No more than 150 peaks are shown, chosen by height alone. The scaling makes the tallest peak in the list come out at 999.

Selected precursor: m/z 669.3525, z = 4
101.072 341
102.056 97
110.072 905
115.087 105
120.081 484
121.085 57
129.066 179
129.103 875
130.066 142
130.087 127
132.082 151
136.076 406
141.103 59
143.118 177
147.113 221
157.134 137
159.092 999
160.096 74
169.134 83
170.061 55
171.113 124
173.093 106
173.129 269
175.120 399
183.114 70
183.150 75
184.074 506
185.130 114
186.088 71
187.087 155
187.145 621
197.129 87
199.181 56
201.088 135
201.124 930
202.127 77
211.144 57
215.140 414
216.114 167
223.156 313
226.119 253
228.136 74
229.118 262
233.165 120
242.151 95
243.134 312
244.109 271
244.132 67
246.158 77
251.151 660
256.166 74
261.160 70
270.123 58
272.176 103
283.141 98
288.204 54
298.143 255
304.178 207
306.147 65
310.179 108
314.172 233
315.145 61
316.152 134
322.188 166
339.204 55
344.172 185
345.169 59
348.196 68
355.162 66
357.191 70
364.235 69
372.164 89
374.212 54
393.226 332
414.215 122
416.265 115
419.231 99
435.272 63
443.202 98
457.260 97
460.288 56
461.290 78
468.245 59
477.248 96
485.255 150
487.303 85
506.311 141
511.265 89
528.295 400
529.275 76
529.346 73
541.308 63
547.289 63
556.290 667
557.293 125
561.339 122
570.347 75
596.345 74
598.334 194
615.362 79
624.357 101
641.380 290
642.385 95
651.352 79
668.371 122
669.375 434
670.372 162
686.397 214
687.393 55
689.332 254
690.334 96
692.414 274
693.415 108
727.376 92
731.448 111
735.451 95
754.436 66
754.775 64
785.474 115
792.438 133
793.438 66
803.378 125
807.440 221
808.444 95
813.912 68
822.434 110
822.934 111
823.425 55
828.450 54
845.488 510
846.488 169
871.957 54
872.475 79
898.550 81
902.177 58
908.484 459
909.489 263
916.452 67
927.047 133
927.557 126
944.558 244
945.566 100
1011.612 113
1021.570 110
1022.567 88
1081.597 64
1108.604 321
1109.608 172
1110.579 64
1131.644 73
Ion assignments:
175.120: y_1 +R
246.158: y_2 +A
460.288: y_4 +TI
561.339: y_5 +T
731.448: y_7 +GL
845.488: y_8 +N
944.558: y_9 +V
541.308: y_10²⁺ +H
598.334: y_11²⁺ +N
822.434: y_15²⁺
871.957: y_16²⁺ +V
129.066: b_2 +GA
186.088: b_3 +G
372.164: b_4 +W
485.255: b_5 +L
727.376: y_13-H2O²⁺
813.912: y_15-NH3²⁺
101.072: a_2
344.172: a_4
457.260: a_5
315.145: internal AGW
102.056: E immonium
110.072: H immonium
120.081: F immonium
159.092: W immonium
121.085: F immonium iso1
160.096: W immonium iso1
822.934: y_15²⁺ iso1
846.488: y_8 iso1
945.566: y_9 iso1
Match: GAGWLFGDKVATEFNHVNGLTTIAR
Probability: 0.99
Chemical formula: C121H184N34O35
Monoisotopic mass: 2673.3663 Da
Precursor error: +5.4 ppm
Explained intensity: 24%
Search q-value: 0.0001
Source protein: Serine/threonine-protein phosphatase (tng, Q1K5B6)
Residues: 291-315
Species: Neurospora crassa
Neutral mass: 2673.381 Da

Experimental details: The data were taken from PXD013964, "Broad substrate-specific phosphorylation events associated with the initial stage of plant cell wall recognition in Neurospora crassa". The sample under study is from Neurospora crassa. Digestion was done with trypsin. Source instrument: Q Exactive.